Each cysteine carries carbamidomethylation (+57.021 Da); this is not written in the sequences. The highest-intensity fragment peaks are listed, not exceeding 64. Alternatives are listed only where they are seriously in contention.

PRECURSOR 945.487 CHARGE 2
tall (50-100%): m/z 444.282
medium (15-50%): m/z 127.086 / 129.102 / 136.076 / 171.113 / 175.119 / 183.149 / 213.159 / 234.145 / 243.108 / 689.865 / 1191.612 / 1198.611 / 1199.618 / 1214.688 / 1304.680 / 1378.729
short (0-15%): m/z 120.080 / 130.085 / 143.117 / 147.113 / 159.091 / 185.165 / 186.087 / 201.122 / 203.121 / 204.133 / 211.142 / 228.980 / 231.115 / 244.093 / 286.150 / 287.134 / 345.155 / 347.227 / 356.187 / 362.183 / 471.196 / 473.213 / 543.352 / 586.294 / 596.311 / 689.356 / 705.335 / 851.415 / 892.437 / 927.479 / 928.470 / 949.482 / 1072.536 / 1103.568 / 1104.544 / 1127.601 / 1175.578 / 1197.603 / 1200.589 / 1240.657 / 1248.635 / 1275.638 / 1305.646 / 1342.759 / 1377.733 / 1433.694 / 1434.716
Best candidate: MVNQLLSEM[Oxidation]DGIVPLSK
Conf.: secure, 99%
Molecular formula: C81H140N20O27S2 | Calculated mass: 1888.9638 Da | Explained intensity: 34% | Backbone bonds with an ion: 11 of 16 | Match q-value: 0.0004
Identified fragments: 129.102 [y1-18]; 130.085 [y1-17]; 147.113 [y1]; 203.121 [a2]; 231.115 [b2]; 234.145 [y2]; 345.155 [b3]; 347.227 [y3]; 444.282 [y4]; 473.213 [b4]; 543.352 [y5]; 586.294 [b5]; 596.311 [y11(2+)]; 1104.544 [y10]; 1127.601 [y11-64]; 1191.612 [y11]; 1304.680 [y12]

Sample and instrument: Recorded for this sample: organism: Metallosphaera javensis; material: whole cells; treatment: none (host monoculture). The sample was digested using trypsin. Measured on Orbitrap Exploris 480 (HCD).